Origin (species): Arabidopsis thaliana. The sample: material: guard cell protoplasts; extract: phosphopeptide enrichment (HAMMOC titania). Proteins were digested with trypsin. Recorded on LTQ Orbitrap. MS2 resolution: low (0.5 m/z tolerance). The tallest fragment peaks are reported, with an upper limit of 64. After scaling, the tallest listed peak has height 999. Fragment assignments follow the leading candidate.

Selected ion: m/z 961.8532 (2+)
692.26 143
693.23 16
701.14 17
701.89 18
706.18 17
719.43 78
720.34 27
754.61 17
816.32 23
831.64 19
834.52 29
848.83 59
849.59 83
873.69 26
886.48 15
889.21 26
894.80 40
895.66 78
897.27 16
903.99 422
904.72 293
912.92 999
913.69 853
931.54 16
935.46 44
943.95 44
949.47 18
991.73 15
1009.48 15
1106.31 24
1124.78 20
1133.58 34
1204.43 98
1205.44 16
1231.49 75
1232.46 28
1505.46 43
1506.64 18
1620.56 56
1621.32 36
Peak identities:
y6	719.43
y7	834.52
y10	1231.49
b6	692.26
b10	1204.43
b13	1505.46
b14	1620.56
y7-H2O	816.32
y10-H3PO4	1133.58
precursor-H3PO4++	912.92
b6 iso1	693.23
y6 iso1	720.34
b10 iso1	1205.44
y10 iso1	1232.46
b13 iso1	1506.64
Potential peptides:
1. FRESGDS(ph)DDDGEDDRK 0.99
Modified residues: phosphorylation on S7; Chemical formula: C71H108N23O38P; Share of listed intensity explained: 43%; Bond coverage: 5 of 15; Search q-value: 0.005; Precursor neutral mass: 1921.692 Da; Residues whose order the peaks leave open: F1-D6, S7-D9, G11-D13, R15-K16